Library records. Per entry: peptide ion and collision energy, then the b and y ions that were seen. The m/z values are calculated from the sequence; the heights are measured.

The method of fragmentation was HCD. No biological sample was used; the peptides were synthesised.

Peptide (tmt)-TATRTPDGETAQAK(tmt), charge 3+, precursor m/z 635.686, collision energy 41
> 1158.595 7 "b9"
> 1145.600 17 "y9"
> 1048.547 5 "y8"
> 972.531 17 "b7"
> 933.520 58 "y7"
> 752.402 6 "y12(2+)"
> 747.456 21 "y5"
> 729.873 17 "b12(2+)"
> 665.844 15 "b11(2+)"
> 659.404 5 "b4"
> 646.409 37 "y4"
> 630.325 16 "b10(2+)"
> 579.801 16 "b9(2+)"
> 575.371 35 "y3"
> 503.303 15 "b3"
> 486.769 100 "b7(2+)"
> 447.313 72 "y2"
> 402.255 18 "b2"
> 376.276 59 "y1"
> 331.218 19 "b1"
> 330.206 22 "b4(2+)"

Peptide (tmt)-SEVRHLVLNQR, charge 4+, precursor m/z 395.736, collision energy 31
> 838.473 2 "b5"
> 701.414 10 "b4"
> 629.373 8 "y5"
> 582.359 3 "b8(2+)"
> 545.313 5 "b3"
> 530.305 71 "y4"
> 525.817 46 "b7(2+)"
> 476.282 87 "b6(2+)"
> 446.245 15 "b2"
> 419.740 100 "b5(2+)"
> 417.220 50 "y3"
> 388.575 2 "b8(3+)"
> 351.211 33 "b4(2+)"
> 317.202 3 "b1"
> 303.178 12 "y2"
> 280.163 5 "b5(3+)"
> 175.119 38 "y1"

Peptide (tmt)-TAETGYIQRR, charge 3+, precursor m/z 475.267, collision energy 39
> 1093.575 3 "y9"
> 965.514 3 "b7"
> 893.495 2 "y7"
> 852.430 19 "b6"
> 792.448 3 "y6"
> 735.426 2 "y5"
> 689.367 67 "b5"
> 632.345 15 "b4"
> 625.341 24 "b9(2+)"
> 572.363 8 "y4"
> 547.291 21 "y9(2+)"
> 531.298 85 "b3"
> 511.773 6 "y8(2+)"
> 459.279 17 "y3"
> 447.251 100 "y7(2+)"
> 402.255 64 "b2"
> 396.727 14 "y6(2+)"
> 368.217 8 "y5(2+)"
> 331.218 27 "b1"
> 286.685 11 "y4(2+)"
> 230.143 7 "y3(2+)"
> 175.119 97 "y1"
> 166.114 3 "y2(2+)"